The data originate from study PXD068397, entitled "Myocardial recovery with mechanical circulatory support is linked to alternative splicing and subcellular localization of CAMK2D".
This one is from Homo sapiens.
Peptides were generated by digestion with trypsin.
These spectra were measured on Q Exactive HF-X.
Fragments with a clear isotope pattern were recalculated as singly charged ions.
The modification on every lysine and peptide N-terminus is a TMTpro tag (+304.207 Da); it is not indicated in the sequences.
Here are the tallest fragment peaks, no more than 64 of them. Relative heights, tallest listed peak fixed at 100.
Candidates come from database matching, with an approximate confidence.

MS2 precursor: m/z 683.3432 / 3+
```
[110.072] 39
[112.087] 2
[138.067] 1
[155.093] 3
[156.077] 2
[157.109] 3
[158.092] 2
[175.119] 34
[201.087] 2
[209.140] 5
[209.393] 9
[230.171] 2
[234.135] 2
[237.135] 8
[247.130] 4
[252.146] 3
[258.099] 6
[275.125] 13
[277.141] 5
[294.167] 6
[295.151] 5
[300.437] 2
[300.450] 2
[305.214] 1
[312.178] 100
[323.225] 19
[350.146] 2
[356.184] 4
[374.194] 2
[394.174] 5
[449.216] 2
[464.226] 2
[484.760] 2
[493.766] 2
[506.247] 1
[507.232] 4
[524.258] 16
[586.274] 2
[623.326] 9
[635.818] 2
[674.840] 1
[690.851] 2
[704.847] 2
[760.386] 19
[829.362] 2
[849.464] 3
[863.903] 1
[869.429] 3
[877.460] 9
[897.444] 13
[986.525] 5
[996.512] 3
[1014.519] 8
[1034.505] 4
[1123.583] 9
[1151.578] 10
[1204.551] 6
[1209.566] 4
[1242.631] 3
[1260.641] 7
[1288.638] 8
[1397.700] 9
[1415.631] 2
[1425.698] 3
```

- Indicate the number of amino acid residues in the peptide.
  Residues: 15.

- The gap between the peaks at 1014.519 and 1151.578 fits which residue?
  The separation is 137.059, consistent with histidine (H) at residue mass 137.059.

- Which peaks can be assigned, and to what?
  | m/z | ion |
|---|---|
| 175.119 | y1 +R |
| 312.178 | y2 +H |
| 524.258 | y4 +PD |
| 623.326 | y5 +V |
| 760.386 | y6 +H |
| 897.444 | y7 +H |
| 1034.505 | y8 +H |
| 877.460 | b6 |
| 1014.519 | b7 +H |
| 1151.578 | b8 +H |
| 1288.638 | b9 +H |
| 1425.698 | b10 +H |
| 157.109 | y1-H2O |
| 158.092 | y1-NH3 |
| 294.167 | y2-H2O |
| 295.151 | y2-NH3 |
| 506.247 | y4-H2O |
| 507.232 | y4-NH3 |
| 996.512 | b7-H2O |
| 635.818 | b9-H2O++ |
| 849.464 | a6 |
| 986.525 | a7 |
| 1123.583 | a8 |
| 1260.641 | a9 |
| 1397.700 | a10 |
| 209.140 | HV-CO internal |
| 237.135 | HV internal |
| 247.130 | HH-CO internal |
| 275.125 | HH internal |
| 350.146 | PDH internal |
| 374.194 | HHV internal |
| 449.216 | HVPD internal |
| 110.072 | immonium H |
| 112.087 | immonium R-NH3 |
| 305.214 | intact tag |

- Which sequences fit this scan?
  EAVSGEHHHHVPDHR
ID confidence: high
Alternatives: none close

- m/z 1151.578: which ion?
  Peak m/z 1151.578 -> b8: the first 8 residues (EAVSGEHH), charge 1+.

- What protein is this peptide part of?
  Sarcoplasmic reticulum histidine-rich calcium-binding protein (HRC, P23327), residues 330 to 344.